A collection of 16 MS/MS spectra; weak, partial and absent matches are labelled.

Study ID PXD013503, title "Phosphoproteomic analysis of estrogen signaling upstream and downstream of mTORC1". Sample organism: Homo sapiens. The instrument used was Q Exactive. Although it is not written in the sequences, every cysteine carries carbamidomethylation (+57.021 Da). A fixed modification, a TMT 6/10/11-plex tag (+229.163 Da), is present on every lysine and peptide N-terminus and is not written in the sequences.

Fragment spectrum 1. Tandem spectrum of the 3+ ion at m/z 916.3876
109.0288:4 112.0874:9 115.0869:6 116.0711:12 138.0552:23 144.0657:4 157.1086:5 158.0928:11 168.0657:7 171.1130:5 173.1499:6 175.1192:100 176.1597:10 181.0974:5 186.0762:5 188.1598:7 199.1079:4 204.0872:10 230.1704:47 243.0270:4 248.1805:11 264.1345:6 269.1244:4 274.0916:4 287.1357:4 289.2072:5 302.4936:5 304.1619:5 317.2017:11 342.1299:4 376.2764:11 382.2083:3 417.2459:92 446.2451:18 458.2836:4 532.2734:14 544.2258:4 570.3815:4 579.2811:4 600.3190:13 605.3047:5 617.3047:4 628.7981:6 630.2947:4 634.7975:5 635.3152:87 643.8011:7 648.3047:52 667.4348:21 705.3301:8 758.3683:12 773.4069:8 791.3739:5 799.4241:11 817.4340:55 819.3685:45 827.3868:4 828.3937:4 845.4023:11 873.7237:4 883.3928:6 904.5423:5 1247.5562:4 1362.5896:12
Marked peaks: nothing assigned
Peptide candidates: unknown

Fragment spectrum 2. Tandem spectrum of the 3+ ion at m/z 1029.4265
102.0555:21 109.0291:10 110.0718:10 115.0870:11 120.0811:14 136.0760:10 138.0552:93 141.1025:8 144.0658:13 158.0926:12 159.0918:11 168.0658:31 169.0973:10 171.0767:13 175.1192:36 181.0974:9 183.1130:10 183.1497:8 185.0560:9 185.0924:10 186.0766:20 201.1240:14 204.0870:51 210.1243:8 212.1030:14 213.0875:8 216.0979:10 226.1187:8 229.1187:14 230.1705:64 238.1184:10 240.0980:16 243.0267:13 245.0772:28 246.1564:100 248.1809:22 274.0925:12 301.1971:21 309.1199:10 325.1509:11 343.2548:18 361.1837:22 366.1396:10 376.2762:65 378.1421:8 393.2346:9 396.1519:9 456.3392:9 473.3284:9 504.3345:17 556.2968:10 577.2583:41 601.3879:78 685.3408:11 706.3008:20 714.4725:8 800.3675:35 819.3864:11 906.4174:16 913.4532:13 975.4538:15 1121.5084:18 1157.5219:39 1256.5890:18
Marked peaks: nothing assigned
Peptide candidates: unassigned

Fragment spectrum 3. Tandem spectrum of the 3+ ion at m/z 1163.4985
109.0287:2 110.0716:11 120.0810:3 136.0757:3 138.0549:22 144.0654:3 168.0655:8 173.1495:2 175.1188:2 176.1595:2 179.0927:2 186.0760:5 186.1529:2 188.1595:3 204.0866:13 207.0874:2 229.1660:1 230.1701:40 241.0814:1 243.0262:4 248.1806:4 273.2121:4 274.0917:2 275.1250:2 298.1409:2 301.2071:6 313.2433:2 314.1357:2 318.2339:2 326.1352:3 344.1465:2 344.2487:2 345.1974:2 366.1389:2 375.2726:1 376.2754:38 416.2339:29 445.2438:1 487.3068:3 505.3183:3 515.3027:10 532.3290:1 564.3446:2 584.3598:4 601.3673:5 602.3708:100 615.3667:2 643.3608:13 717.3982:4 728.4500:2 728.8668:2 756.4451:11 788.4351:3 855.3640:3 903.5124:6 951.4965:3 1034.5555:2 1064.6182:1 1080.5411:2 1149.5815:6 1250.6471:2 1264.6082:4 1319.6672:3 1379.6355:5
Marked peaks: nothing assigned
Peptide candidates: none found

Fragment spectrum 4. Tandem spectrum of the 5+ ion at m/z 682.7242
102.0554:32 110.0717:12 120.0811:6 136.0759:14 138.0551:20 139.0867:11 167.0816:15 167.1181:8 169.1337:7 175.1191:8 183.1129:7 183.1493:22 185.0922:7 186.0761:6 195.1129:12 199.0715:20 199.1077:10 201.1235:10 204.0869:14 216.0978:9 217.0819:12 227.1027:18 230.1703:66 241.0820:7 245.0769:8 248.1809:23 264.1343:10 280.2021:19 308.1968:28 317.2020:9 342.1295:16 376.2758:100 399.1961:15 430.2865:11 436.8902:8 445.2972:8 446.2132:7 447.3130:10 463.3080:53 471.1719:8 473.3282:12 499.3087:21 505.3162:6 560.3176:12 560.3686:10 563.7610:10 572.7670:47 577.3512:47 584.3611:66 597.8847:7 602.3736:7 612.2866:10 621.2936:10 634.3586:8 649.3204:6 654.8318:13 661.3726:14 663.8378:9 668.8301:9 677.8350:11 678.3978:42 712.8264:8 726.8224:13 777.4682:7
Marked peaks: nothing assigned
Peptide candidates: unassigned

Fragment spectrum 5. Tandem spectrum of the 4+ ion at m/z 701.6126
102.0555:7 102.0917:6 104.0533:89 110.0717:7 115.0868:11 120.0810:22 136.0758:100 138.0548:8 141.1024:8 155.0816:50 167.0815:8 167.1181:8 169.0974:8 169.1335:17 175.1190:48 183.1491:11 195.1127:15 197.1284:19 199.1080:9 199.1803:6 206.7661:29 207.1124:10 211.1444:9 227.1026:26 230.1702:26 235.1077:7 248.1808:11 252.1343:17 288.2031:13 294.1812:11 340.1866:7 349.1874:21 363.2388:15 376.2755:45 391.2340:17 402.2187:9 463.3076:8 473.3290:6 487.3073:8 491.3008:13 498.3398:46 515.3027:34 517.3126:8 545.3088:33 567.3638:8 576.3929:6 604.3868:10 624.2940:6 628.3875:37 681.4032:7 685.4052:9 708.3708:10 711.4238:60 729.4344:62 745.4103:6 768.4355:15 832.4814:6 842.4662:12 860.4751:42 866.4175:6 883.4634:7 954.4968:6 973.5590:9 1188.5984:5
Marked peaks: 175.1190 -> y1+ +R; 288.2031 -> y2+ +L; 498.3398 -> y4+ +PL; 866.4175 -> y7+ +SNS[+79.9663]; 402.2187 -> b2+ +DG; 515.3027 -> b3+ +L; 628.3875 -> b4+ +L; 729.4344 -> b5+ +T; 860.4751 -> b6+ +M; 973.5590 -> b7+ +L; 567.3638 -> y5-H3PO4+; 681.4032 -> y6-H3PO4+; 768.4355 -> y7-H3PO4+; 883.4634 -> y8-H3PO4+; 954.4968 -> y9-H3PO4+; 1188.5984 -> y11-H3PO4+; 711.4238 -> b5-H2O+; 842.4662 -> b6-H2O+; 487.3073 -> a3+; 832.4814 -> a6+; 155.0816 -> int PG; 167.1181 -> int PP-CO; 169.1335 -> int PV-CO; 183.1491 -> int LP-CO; 195.1127 -> int PP; 197.1284 -> int PV; 207.1124 -> int YA-CO; 211.1444 -> int LP; 235.1077 -> int YA; 252.1343 -> int PGP; 294.1812 -> int PPV; 349.1874 -> int PGPP; 391.2340 -> int PPPV; 545.3088 -> int PGPPPV; 104.0533 -> imm M; 136.0758 -> imm Y; 230.1702 -> intact tag
Peptide candidates:
#1 DGLLTMLPGPPPVYAADSNS[+79.9663]PLLR (prob. 98%)
Chemical formula: C120[13C]4H201N29[15N]O39PS
Explained intensity: 74%
Bonds covered: 10 of 23
From protein: Coiled-coil domain-containing protein 120 (CCDC120, Q96HB5)

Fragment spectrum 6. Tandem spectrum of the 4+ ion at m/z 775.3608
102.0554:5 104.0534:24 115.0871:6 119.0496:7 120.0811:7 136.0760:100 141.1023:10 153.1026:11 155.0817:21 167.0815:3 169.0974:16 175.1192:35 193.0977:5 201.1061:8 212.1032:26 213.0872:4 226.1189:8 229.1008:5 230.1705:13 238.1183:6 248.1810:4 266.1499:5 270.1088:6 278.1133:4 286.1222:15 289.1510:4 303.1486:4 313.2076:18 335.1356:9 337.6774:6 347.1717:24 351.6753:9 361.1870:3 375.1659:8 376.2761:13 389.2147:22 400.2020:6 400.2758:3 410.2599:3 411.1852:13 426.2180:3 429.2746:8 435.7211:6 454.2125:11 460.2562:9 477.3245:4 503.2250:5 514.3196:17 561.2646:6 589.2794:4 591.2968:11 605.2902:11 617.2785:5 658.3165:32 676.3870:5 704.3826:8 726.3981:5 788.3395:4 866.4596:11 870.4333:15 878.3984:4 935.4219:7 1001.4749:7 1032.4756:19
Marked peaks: nothing assigned
Peptide candidates: unassigned

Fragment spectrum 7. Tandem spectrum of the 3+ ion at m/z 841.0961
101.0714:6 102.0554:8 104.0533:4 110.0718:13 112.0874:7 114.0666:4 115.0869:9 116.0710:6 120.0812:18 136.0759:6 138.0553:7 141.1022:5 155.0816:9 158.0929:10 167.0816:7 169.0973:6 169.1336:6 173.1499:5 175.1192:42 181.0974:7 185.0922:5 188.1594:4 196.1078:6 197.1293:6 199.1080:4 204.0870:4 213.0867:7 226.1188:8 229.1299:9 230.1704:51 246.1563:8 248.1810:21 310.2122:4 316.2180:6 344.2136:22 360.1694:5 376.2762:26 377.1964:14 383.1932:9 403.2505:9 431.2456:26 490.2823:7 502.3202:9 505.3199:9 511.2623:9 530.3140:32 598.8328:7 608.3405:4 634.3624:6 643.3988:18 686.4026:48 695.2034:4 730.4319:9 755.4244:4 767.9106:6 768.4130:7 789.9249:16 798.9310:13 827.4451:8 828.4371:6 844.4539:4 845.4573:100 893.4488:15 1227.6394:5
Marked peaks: 175.1192 -> y1+ +R; 246.1563 -> y2+ +A; 377.1964 -> y3+ +M; 490.2823 -> y4+ +I; 686.4026 -> y6+ +PV; 344.2136 -> b1+ +N; 431.2456 -> b2+ +S; 530.3140 -> b3+ +V; 643.3988 -> b4+ +L; 730.4319 -> b5+ +S; 845.4573 -> b6+ +D; 1227.6394 -> b10+; 158.0929 -> y1-NH3+; 229.1299 -> y2-NH3+; 360.1694 -> y3-NH3+; 755.4244 -> y7-H3PO4+; 598.8328 -> y11-H3PO4++; 789.9249 -> y15-H3PO4++; 827.4451 -> b6-H2O+; 828.4371 -> b6-NH3+; 316.2180 -> a1+; 403.2505 -> a2+; 502.3202 -> a3+; 155.0816 -> int PG; 167.0816 -> int SP-H2O; 169.1336 -> int PV-CO; 185.0922 -> int SP; 197.1293 -> int PV; 213.0867 -> int DP; 310.2122 -> int PVI; 383.1932 -> int DPGL; 104.0533 -> imm M; 112.0874 -> imm R-NH3; 230.1704 -> intact tag
Peptide candidates:
#1 NSVLSDPGLDSPRTS[+79.9663]PVIMAR (prob. 85%)
#2 NSVLSDPGLDS[+79.9663]PRTSPVIMAR (prob. 10%)
Localization is not certain.
Chemical formula: C101[13C]4H179N29[15N]O37PS
Explained intensity: 68%
Bonds covered: 12 of 20
From protein: Rho guanine nucleotide exchange factor 11 (ARHGEF11, O15085)

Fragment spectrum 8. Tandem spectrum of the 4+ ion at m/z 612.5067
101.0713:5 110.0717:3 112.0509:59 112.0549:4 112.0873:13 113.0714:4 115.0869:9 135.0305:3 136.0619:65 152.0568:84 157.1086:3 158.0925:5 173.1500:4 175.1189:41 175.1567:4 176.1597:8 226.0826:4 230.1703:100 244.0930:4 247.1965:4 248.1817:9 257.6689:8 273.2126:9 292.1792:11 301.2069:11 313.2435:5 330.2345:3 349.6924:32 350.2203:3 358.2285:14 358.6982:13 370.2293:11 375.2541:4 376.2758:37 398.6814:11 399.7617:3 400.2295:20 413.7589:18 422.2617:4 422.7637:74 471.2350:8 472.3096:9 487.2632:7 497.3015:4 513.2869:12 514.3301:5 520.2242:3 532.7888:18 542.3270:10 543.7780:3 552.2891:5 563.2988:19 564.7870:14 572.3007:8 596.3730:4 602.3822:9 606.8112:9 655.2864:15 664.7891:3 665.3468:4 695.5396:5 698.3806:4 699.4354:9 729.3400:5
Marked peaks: 376.2758 -> y1+ +K; 422.7637 -> y5++; 358.2285 -> b1+ +Q; 514.3301 -> b2+ +R; 257.6689 -> b2++; 398.6814 -> b4++ +S[+79.9663]D; 520.2242 -> b6++ +QD; 602.3822 -> y3-NH3+; 699.4354 -> y4-NH3+; 350.2203 -> y4-NH3++; 413.7589 -> y5-H2O++; 572.3007 -> y8-H3PO4++; 497.3015 -> b2-NH3+; 292.1792 -> b3-H3PO4++; 698.3806 -> b4-H3PO4+; 349.6924 -> b4-H3PO4++; 471.2350 -> b6-H3PO4++; 330.2345 -> a1+; 101.0713 -> imm Q; 112.0873 -> imm R-NH3; 230.1703 -> intact tag
Peptide candidates:
#1 QRS[+79.9663]DQDS[+79.9663]DS[+79.9663]DQPSRK (prob. 90%)
#2 QRS[+79.9663]DQDS[+79.9663]DSDQPS[+79.9663]RK (prob. 5%)
Localization is not certain.
Chemical formula: C82[13C]8H152N27[15N]2O44P3
Explained intensity: 41%
Bonds covered: 6 of 14
From protein: RNA polymerase-associated protein CTR9 homolog (CTR9, Q6PD62)

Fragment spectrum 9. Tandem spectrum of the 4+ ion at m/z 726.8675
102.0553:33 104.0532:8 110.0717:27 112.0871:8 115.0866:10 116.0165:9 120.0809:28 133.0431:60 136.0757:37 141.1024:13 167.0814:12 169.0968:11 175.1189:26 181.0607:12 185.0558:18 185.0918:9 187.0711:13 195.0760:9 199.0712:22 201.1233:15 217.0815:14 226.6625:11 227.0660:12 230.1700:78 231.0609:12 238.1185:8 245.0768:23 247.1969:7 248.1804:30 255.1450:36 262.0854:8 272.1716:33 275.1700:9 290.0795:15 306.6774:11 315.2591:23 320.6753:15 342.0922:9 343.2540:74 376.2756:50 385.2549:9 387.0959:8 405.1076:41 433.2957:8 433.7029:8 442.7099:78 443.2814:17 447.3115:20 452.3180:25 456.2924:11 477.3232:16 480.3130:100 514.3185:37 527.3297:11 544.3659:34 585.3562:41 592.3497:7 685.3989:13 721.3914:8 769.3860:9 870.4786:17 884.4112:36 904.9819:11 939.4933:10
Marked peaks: nothing assigned
Peptide candidates: not identified

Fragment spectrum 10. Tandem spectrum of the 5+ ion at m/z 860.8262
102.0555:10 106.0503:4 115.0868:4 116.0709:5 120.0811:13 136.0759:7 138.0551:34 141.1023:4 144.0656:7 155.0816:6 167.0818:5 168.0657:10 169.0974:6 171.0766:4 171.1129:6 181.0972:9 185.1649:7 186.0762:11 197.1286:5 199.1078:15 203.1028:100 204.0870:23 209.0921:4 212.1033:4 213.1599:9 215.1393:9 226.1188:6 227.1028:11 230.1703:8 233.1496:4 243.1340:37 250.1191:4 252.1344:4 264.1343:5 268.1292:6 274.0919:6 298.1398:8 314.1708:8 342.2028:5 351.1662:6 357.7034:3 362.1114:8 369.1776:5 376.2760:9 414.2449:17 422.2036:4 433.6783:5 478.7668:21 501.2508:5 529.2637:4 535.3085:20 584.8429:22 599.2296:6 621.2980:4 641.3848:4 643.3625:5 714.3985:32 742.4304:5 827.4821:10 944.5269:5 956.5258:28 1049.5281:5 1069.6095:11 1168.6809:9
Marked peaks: nothing assigned
Peptide candidates: no confident match

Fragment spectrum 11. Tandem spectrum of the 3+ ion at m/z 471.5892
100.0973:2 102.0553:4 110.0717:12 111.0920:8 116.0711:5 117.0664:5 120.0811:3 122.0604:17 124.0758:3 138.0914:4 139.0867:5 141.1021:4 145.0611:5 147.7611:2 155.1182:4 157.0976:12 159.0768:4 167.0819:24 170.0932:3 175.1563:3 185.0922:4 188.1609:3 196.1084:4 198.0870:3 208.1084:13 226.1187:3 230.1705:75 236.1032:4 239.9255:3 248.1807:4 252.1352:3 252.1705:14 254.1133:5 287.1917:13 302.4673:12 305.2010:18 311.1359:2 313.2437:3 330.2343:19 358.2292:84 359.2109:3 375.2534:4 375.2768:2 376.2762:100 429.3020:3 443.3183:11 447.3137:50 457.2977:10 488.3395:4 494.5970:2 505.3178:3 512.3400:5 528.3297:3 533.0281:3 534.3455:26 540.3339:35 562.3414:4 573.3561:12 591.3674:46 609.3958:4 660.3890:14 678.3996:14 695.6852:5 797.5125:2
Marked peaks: 376.2762 -> y1+ +K; 447.3137 -> y2+ +A; 534.3455 -> y3+ +S; 591.3674 -> y4+ +G; 678.3996 -> y5+ +S; 287.1917 -> b1+ +G; 358.2292 -> b2+ +A; 429.3020 -> y2-H2O+; 573.3561 -> y4-H2O+; 660.3890 -> y5-H2O+; 540.3339 -> b4-H3PO4+; 330.2343 -> a2+; 443.3183 -> a3+; 117.0664 -> int SG-CO; 145.0611 -> int SG; 157.0976 -> int PS-CO; 159.0768 -> int SA; 167.0819 -> int PS-H2O; 185.0922 -> int PS; 230.1705 -> intact tag
Peptide candidates:
#1 GALS[+79.9663]PSGSAK (prob. 99%)
Chemical formula: C52[13C]8H104N13[15N]2O21P
Explained intensity: 71%
Bonds covered: 7 of 9
From protein: T-box transcription factor TBX2 (TBX2, Q13207)

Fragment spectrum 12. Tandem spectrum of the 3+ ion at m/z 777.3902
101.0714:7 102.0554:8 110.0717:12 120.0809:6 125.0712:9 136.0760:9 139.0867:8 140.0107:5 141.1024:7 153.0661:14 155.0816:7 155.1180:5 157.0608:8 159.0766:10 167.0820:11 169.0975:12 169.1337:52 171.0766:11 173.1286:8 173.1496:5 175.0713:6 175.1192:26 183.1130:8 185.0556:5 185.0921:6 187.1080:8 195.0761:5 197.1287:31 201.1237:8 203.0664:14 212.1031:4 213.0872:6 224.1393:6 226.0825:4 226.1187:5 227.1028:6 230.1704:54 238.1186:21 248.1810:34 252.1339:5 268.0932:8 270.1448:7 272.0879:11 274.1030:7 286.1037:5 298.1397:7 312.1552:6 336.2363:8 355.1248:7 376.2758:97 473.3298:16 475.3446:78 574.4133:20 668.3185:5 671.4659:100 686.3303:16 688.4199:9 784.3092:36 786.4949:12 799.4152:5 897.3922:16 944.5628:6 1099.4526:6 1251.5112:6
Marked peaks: 376.2758 -> y1+ +K; 475.3446 -> y2+ +V; 574.4133 -> y3+ +V; 671.4659 -> y4+ +P; 336.2363 -> y4++; 786.4949 -> y5+ +D; 944.5628 -> y7+ +SA; 784.3092 -> b5+; 897.3922 -> b6+ +L; 1099.4526 -> b8+ +SD; 686.3303 -> b5-H3PO4+; 799.4152 -> b6-H3PO4+; 159.0766 -> int SA; 169.0975 -> int VS-H2O; 169.1337 -> int PV-CO; 173.1286 -> int LS-CO; 175.0713 -> int SD-CO; 183.1130 -> int LS-H2O; 185.0556 -> int SD-H2O; 185.0921 -> int DP-CO; 187.1080 -> int VS; 197.1287 -> int PV; 201.1237 -> int LS; 203.0664 -> int SD; 213.0872 -> int DP; 274.1030 -> int SAD; 312.1552 -> int DPV; 230.1704 -> intact tag
Peptide candidates:
#1 TS[+79.9663]NGDLSDSTVSADPVVK (prob. 85%)
#2 T[+79.9663]SNGDLSDSTVSADPVVK (prob. 15%)
Localization is not certain.
Chemical formula: C89[13C]8H163N22[15N]2O39P
Explained intensity: 66%
Bonds covered: 9 of 17
From protein: WASH complex subunit 4 (WASHC4, Q2M389)

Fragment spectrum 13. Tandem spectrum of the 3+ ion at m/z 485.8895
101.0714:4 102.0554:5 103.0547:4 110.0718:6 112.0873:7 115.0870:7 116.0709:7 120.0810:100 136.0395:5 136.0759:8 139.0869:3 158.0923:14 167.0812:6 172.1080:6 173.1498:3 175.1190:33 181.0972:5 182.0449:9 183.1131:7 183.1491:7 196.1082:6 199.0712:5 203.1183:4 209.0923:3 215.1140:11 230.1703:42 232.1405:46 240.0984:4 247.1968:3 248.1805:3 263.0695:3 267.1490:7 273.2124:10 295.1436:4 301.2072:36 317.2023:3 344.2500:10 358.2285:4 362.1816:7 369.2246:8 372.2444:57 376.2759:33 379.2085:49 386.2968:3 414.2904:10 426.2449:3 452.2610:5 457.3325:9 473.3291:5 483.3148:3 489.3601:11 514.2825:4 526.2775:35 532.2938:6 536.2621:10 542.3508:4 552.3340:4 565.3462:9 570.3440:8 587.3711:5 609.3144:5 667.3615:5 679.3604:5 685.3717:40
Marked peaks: 175.1190 -> y1+ +R; 232.1405 -> y2+ +G; 379.2085 -> y3+ +F; 301.2072 -> b1+ +A; 414.2904 -> b2+ +I; 158.0923 -> y1-NH3+; 215.1140 -> y2-NH3+; 362.1816 -> y3-NH3+; 483.3148 -> b3-H2O+; 570.3440 -> b4-H3PO4+; 685.3717 -> b5-H3PO4+; 273.2124 -> a1+; 386.2968 -> a2+; 473.3291 -> a3+; 112.0873 -> imm R-NH3; 120.0810 -> imm F; 136.0759 -> imm Y; 230.1703 -> intact tag
Peptide candidates:
#1 AISS[+79.9663]DMYFGR (prob. 65%)
#2 AIS[+79.9663]SDMYFGR (prob. 30%)
Localization is not certain.
From protein: ADP-ribosylation factor GTPase-activating protein 3 (ARFGAP3, Q9NP61)

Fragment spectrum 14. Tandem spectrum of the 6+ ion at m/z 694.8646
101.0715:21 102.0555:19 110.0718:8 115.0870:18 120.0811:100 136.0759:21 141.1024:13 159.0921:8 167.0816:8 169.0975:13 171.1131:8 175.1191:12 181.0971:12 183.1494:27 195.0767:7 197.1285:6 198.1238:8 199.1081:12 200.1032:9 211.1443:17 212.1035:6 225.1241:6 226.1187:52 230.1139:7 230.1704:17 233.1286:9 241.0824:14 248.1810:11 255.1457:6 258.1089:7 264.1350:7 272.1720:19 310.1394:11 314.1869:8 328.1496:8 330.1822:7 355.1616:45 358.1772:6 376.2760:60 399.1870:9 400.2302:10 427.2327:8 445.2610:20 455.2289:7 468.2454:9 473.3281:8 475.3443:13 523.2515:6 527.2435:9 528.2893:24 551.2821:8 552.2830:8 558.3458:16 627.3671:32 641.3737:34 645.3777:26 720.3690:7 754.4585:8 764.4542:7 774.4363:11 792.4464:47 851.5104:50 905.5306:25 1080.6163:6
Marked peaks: nothing assigned
Peptide candidates: unassigned

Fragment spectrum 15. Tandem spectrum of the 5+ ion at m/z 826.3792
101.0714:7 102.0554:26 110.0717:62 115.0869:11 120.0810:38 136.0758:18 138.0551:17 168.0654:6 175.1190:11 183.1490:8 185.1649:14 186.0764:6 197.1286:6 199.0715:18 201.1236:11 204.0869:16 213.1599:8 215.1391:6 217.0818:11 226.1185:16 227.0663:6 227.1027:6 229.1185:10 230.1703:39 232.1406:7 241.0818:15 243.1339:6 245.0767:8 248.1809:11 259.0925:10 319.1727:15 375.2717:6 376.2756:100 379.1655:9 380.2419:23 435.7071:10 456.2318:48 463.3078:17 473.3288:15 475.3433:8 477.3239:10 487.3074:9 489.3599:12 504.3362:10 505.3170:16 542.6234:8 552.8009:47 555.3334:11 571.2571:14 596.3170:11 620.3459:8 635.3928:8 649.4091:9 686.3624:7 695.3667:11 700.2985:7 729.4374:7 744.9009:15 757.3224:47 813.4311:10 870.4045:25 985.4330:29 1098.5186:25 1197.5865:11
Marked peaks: 175.1190 -> y1+ +R; 232.1406 -> y2+ +G; 319.1727 -> y3+ +S; 456.2318 -> y4+ +H; 571.2571 -> y5+ +D; 700.2985 -> y6+ +E; 757.3224 -> y7+ +G; 379.1655 -> y7++; 870.4045 -> y8+ +L; 435.7071 -> y8++; 985.4330 -> y9+ +D; 1098.5186 -> y10+ +I; 1197.5865 -> y11+ +V; 380.2419 -> b3++ +GKD; 552.8009 -> b6++ +ETD; 596.3170 -> b7++ +S; 695.3667 -> b9++ +PT; 744.9009 -> b10++ +V; 813.4311 -> b11++ +H; 542.6234 -> b11+++; 686.3624 -> b9-H2O++; 185.1649 -> int LV-CO; 199.0715 -> int TD-H2O; 201.1236 -> int TV; 213.1599 -> int LV; 215.1391 -> int EL-CO; 217.0818 -> int TD; 227.0663 -> int DE-H2O; 229.1185 -> int LD; 243.1339 -> int EL; 245.0767 -> int DE; 102.0554 -> imm E; 110.0717 -> imm H; 230.1703 -> intact tag
Peptide candidates:
#1 GKDETDSPTVHLGLDS[+79.9663]DSES[+79.9663]ELVIDLGEDHSGR (prob. 30%)
#2 GKDETDSPTVHLGLDS[+79.9663]DS[+79.9663]ESELVIDLGEDHSGR (prob. 30%)
#3 GKDETDSPTVHLGLDSDS[+79.9663]ES[+79.9663]ELVIDLGEDHSGR (prob. 25%)
Localization is not certain.
From protein: MYND-type zinc finger-containing chromatin reader ZMYND8 (ZMYND8, Q9ULU4)

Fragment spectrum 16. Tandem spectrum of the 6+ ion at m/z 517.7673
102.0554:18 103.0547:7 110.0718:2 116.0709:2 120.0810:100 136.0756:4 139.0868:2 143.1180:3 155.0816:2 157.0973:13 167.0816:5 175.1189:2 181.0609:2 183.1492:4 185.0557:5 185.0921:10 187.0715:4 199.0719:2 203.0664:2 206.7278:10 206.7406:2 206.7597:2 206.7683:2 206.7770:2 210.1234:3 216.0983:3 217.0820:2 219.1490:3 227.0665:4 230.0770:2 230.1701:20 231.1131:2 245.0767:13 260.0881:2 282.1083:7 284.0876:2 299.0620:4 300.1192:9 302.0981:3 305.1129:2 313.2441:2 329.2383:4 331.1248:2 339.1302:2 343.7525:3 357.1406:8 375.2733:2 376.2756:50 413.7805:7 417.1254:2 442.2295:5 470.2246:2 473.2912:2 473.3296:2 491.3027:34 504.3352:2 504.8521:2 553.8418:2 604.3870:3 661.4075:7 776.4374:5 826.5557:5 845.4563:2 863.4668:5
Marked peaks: nothing assigned
Peptide candidates: unknown